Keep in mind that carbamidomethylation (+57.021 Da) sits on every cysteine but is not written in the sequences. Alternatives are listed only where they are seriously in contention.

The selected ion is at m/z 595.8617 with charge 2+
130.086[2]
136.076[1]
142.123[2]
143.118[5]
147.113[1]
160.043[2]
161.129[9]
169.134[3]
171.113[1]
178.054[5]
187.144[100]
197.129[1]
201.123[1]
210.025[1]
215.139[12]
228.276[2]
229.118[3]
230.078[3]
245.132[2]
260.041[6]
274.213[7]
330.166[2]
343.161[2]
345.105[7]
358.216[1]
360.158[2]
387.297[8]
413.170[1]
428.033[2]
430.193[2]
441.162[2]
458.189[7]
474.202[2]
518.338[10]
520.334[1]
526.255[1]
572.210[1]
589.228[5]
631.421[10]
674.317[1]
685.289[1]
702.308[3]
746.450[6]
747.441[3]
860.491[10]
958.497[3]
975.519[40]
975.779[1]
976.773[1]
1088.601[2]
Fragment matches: [(147.113, "y1"), (171.113, "b2"), (860.491, "b8"), (130.086, "y1-NH3"), (201.123, "y2-NH3"), (143.118, "a2"), (136.076, "Imm-Y")]
Ranking:
- IGTYQIAILAK (90%)
Modifications: none | Monoisotopic mass: 1189.7071 Da | Error: +1.5 ppm | Observed mass: 1189.709 Da | Residues whose order the peaks leave open: I1-G2, T3-I8, L9-A10

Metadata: Organism(s): Temnothorax nylanderi. The study asks how the cestode Anomotaenia brevis changes its ant intermediate host Temnothorax nylanderi, which lives longer and changes behaviour and colour when infected. Haemolymph proteomes of infected ants and uninfected ants were compared to find parasite-secreted proteins and shifts in host proteins. Proteolysis: trypsin. Peptides were fragmented with HCD and the spectra were recorded on Q Exactive HF.